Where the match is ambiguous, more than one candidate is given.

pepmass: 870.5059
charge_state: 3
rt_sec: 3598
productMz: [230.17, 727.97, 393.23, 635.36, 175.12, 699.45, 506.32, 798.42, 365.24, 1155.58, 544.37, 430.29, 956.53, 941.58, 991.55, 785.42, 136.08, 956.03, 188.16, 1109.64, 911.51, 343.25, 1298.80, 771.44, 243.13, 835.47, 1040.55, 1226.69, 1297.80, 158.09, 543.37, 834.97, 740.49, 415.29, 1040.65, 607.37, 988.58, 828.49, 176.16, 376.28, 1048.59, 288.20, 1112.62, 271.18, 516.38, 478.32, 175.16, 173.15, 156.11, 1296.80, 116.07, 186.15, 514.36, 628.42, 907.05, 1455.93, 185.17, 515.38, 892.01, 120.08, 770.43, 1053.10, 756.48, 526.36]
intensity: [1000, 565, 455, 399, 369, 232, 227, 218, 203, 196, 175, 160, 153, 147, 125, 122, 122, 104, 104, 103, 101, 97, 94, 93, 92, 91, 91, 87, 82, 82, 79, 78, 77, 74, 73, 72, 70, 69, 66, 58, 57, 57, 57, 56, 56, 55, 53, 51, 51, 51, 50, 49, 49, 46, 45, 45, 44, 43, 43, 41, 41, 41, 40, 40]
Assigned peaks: {"y1": 175.12, "y2": 288.20, "y5": 628.42, "y6": 699.45, "y7": 828.49, "y8": 941.58, "y9": 1040.65, "y11++": 727.97, "b1": 393.23, "b2": 506.32, "b3": 635.36, "b4": 798.42, "b5": 911.51, "b6": 1040.55, "b7": 1155.58, "b10++": 834.97, "b12++": 956.03, "b13++": 991.55, "y1-NH3": 158.09, "y2-NH3": 271.18, "a1": 365.24, "a2": 478.32, "a3": 607.37, "a4": 770.43, "internal LE": 243.13, "internal GK[+229.1629]": 415.29, "internal GK[+229.1629]V": 514.36, "Imm-Y": 136.08, "intact tag": 230.17, "b10++ isotope": 835.47, "b12++ isotope": 956.53}
Likeliest peptide: [+229.1629]-YLEYLEDGK[+229.1629]VLEALQVLR
Match probability: 99%
Mods: a TMT 6/10/11-plex tag on the N-terminus and a TMT 6/10/11-plex tag on K9; Chemical formula: C115[13C]8H199N25[15N]2O34; Monoisotopic mass: 2608.4882 Da; Mass error: +2.9 ppm; Cleavages seen: 14 of 17; Organism: Mus musculus; Order taken from the database: G8-K9, L14-V16

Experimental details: The origin of the sample is Mus musculus. Recorded for this sample: strain: C57BL/6 background; material: tibialis anterior muscle; health: mixed: healthy and Duchenne muscular dystrophy models; time: 16 weeks of age; multiplexed genotypes: wild type, mdx, mdx52 (3 mice each); fraction: IEF fraction 44. The peptides result from digestion with trypsin. Mass spectrometer: Q Exactive. Fragmentation method: HCD.